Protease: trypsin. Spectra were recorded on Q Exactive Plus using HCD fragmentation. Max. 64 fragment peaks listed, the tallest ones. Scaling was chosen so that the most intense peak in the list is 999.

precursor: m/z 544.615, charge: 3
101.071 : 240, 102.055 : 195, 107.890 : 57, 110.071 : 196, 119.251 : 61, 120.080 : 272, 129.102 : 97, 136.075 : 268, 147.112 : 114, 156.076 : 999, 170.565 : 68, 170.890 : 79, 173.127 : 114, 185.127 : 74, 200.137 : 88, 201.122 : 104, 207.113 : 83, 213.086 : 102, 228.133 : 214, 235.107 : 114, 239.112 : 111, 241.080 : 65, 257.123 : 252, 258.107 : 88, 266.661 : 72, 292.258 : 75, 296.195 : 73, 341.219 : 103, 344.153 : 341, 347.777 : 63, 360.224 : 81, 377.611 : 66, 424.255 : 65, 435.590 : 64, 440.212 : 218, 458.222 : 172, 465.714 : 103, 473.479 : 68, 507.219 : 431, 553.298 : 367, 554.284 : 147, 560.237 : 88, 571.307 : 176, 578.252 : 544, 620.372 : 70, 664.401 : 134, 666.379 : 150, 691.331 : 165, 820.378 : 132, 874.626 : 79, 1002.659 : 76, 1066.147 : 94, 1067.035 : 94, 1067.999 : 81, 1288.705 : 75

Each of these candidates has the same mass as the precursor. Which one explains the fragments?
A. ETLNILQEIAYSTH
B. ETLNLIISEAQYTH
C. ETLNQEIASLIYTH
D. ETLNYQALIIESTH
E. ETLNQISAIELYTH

Candidate A. Matched fragment ions of the b and y series: 9 for A, 4 for B, 3 for C, 5 for D and 3 for E.

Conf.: confident, 99%
Assigned peaks: y1 (156.08); y2 (257.12); y3 (344.15); y4 (507.22); y5 (578.25); y6 (691.33); y7 (820.38); b4 (458.22); b5 (571.31); y2-H2O (239.11); y5-H2O (560.24); y8-H2O^2+ (465.71); b2-H2O (213.09); b4-H2O (440.21); b5-H2O (553.30); b5-NH3 (554.28); b6-H2O (666.38); a1 (102.06); int(IA) (185.13); int(LN-CO) (200.14); int(AY-CO) (207.11); int(LN) (228.13); int(AY) (235.11); int(QE) (258.11); int(LNI) (341.22); imm. Q (101.07); imm. H (110.07); imm. Y (136.08)